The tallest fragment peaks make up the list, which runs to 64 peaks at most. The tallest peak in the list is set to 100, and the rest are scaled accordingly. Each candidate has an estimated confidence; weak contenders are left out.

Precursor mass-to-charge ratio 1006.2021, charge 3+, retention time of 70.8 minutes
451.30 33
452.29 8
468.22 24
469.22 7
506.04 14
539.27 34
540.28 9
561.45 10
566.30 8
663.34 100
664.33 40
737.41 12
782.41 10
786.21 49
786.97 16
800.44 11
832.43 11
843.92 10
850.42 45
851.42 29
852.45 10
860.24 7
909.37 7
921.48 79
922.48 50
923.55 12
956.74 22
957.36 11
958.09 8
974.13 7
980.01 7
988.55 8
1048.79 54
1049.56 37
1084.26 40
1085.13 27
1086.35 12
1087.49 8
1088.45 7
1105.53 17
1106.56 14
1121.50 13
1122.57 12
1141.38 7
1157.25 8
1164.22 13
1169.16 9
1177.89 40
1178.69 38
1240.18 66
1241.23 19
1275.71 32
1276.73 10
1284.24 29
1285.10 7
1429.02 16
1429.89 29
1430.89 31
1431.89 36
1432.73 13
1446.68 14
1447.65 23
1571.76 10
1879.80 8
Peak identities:
mz,ion
451.30,y1 +K[+304.2071]
566.30,y2 +D
663.34,y3 +P
800.44,y4 +H
506.04,y6²⁺ +PL
786.21,y11²⁺
843.92,y12²⁺ +D
956.74,y14²⁺ +PE
1048.79,y16²⁺ +PS
1084.26,y17²⁺ +A
468.22,b1 +[+304.2071]-Y
539.27,b2 +A
737.41,b4 +PT
850.42,b5 +I
921.48,b6 +A
1105.53,b8 +PS
1446.68,b11 +PED
1177.89,b19²⁺
782.41,y4-H2O
1121.50,y7-NH3
832.43,b5-H2O
452.29,y1 iso1
469.22,b1 iso1
540.28,b2 iso1
664.33,y3 iso1
851.42,b5 iso1
922.48,b6 iso1
1106.56,b8 iso1
Hits:
* [+304.2071]-YAPTIAPSPEDGFEVQPLHPDK[+304.2071] (confidence 99%)
Modifications: a TMTpro tag on the N-terminus and a TMTpro tag on K22
Explained intensity: 57%
Bond coverage: 13 of 21
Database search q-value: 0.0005
Protein: Sodium- and chloride-dependent glycine transporter 1 (SLC6A9, P48067)
Residues: 666-687
Protein's organism: Homo sapiens
Observed mass: 3015.584 Da

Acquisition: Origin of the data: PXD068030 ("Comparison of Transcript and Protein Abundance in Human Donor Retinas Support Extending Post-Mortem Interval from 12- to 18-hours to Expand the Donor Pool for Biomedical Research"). The sample was obtained from Homo sapiens. Digestion enzyme: trypsin. Data were collected with CID fragmentation on Orbitrap Eclipse. Fragment m/z values are accurate only to about 0.5.